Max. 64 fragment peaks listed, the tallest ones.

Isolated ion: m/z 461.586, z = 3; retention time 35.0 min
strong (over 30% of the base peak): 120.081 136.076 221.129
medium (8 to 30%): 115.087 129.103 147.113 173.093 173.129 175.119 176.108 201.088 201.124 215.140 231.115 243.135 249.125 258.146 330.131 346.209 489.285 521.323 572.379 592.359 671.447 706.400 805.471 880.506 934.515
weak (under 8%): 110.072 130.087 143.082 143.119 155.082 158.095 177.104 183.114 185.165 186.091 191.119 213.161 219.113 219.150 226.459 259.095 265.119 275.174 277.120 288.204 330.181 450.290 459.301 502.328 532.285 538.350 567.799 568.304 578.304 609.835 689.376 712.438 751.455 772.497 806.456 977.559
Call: IEYPENVHLIR
Estimated confidence: 0.99
Other candidates: none in contention
Chemical formula: C63H99N17O18
Intensity explained: 18%
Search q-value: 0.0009
Peak labels: 110.072 imm H, 136.076 imm Y, 158.095 y1-NH3, 175.119 y1, 215.140 a2, 243.135 b2, 288.204 y2, 489.285 y8^2, 521.323 y4-NH3, 538.350 y4, 751.455 y6, 880.506 y7, 977.559 y8

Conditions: Proteins were proteolysed with trypsin. The peptide ions were fragmented by HCD.